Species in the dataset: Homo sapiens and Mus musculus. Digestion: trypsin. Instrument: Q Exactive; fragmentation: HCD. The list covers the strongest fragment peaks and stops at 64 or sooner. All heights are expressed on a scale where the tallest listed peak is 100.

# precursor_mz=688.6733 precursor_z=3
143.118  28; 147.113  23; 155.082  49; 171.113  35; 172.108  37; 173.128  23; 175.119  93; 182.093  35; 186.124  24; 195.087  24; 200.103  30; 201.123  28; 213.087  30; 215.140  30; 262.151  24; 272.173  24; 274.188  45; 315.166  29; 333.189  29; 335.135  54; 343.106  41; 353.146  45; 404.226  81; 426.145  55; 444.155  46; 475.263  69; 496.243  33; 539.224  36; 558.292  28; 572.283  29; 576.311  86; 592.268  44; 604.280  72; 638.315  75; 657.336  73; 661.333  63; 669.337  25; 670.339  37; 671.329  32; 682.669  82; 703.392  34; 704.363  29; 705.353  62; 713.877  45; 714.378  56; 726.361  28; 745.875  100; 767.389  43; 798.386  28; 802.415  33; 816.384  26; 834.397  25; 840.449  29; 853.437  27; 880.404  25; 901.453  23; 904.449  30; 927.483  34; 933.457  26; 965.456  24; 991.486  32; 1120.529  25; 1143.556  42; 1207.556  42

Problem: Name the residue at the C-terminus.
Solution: Arginine, R.

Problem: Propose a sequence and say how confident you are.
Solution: QAC(cam)TLLGISESHQM(ox)GIFR (0.99)

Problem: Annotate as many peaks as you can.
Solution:
m/z 172.108: a2
m/z 175.119: y1
m/z 182.093: b2-H2O
m/z 200.103: b2
m/z 343.106: b3-NH3
m/z 444.155: b4-NH3
m/z 475.263: y4-NH3
m/z 496.243: y8++
m/z 572.283: y10-CH4SO++
m/z 604.280: y10++
m/z 669.337: b6-H2O
m/z 682.669: p-H2O+++
m/z 703.392: y6-CH4SO
m/z 713.877: y13-CH4SO++
m/z 714.378: y13-CH4SO++ isotope
m/z 726.361: b7-H2O
m/z 745.875: y13++
m/z 767.389: y6
m/z 802.415: y14++
m/z 840.449: y7-CH4SO
m/z 904.449: y7
m/z 927.483: y8-CH4SO
m/z 991.486: y8
m/z 1120.529: y9
m/z 1143.556: y10-CH4SO
m/z 1207.556: y10

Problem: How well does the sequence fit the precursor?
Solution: The theoretical m/z is 688.6716, which gives an error of +2.5 ppm.

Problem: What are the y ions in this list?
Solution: y1, y6, y7, y8, y9, y10, y13 and y14.

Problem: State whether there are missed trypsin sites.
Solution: No site was missed.

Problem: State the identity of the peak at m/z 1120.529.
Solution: Assignment for m/z 1120.529: y9, i.e. the last 9 residues (ESHQMGIFR), charge 1+.